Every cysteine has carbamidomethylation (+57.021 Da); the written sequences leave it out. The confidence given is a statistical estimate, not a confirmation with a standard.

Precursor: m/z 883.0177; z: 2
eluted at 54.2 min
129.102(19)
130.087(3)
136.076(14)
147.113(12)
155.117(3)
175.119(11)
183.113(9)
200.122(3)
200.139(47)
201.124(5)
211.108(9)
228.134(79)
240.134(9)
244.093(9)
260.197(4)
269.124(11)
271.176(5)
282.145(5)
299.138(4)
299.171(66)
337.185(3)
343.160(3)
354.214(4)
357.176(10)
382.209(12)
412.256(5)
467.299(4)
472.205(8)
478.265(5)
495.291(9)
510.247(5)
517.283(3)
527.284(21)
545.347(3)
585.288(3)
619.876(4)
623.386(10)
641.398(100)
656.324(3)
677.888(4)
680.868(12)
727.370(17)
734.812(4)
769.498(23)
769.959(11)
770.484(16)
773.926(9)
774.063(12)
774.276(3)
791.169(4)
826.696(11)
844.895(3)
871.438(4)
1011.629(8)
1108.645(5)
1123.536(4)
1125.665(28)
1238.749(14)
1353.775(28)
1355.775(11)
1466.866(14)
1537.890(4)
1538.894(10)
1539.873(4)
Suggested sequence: NLALDINELKPGNLLK
P(correct): 0.99
Other contenders: none in contention
Modifications: none | Formula: C79H137N21O24 | Mass error: +3.6 ppm | Backbone bonds with an ion: 10 of 15 | Protein match: CCR4-NOT transcription complex subunit 1 (CNOT1, A5YKK6) | Residues: 1289-1304 | Species: Homo sapiens
Fragment annotation:
* 147.113 = y1
* 260.197 = y2
* 641.398 = y6
* 769.498 = y7
* 1011.629 = y9
* 1125.665 = y10
* 1238.749 = y11
* 619.876 = y11++
* 1353.775 = y12
* 1466.866 = y13
* 1537.890 = y14
* 228.134 = b2
* 299.171 = b3
* 412.256 = b4
* 527.284 = b5
* 129.102 = y1-H2O
* 130.087 = y1-NH3
* 1108.645 = y10-NH3
* 211.108 = b2-NH3
* 282.145 = b3-NH3
* 200.139 = a2
* 271.176 = a3
* 244.093 = int(NE)
* 269.124 = int(PGN)
* 343.160 = int(DIN)
* 357.176 = int(INE)
* 382.209 = int(PGNL)
* 472.205 = int(DINE)
* 495.291 = int(PGNLL)

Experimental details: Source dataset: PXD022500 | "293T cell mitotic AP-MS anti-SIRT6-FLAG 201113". The sample was taken from Homo sapiens. Conditions of this sample: strain: HEK293T; material: cells; treatment: paclitaxel (mitotic arrest); time: mitosis; medium: DMEM with 10% fetal bovine serum; extract: anti-FLAG immunoprecipitation, in-gel digest. Cleavage enzyme: trypsin. Instrument used: Q Exactive HF. Fragmentation used: HCD.